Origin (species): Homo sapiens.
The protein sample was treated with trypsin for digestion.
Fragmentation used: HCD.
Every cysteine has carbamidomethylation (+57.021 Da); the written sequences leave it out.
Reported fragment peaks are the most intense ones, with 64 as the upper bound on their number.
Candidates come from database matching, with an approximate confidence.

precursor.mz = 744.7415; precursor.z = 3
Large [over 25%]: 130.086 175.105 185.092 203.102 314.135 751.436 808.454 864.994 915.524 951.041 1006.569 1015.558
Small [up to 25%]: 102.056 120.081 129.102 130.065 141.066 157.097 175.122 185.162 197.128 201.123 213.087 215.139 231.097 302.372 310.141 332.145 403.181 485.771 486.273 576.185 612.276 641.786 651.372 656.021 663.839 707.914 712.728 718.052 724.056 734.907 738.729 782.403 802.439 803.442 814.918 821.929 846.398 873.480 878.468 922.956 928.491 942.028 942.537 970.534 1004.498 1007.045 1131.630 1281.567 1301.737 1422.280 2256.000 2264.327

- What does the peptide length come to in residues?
  20 residues in total.

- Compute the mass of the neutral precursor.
  Mass (neutral) 2231.203 Da, computed as (m/z − 1.00728) × 3.

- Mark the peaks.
  175.122 y1 +R
1131.630 y9
1301.737 y11 +GI
651.372 y11(2+)
707.914 y12(2+) +L
751.436 y13(2+) +S
808.454 y14(2+) +N
864.994 y15(2+) +L
915.524 y16(2+) +T
951.041 y17(2+) +A
1015.558 y18(2+) +E
203.102 b2 +TT
332.145 b3 +E
403.181 b4 +A
942.028 y17-18(2+)
942.537 y17-17(2+)
1007.045 y18-17(2+)
185.092 b2-18
314.135 b3-18
175.105 a2
738.729 precursor-18(3+)
197.128 TL-18 internal
201.123 SL internal
213.087 TE-18 internal
215.139 TL internal
231.097 TE internal
102.056 imm. E

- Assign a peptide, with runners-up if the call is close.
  {"TTEATLNSLGISEELKEKLR": "near certain, 99%"}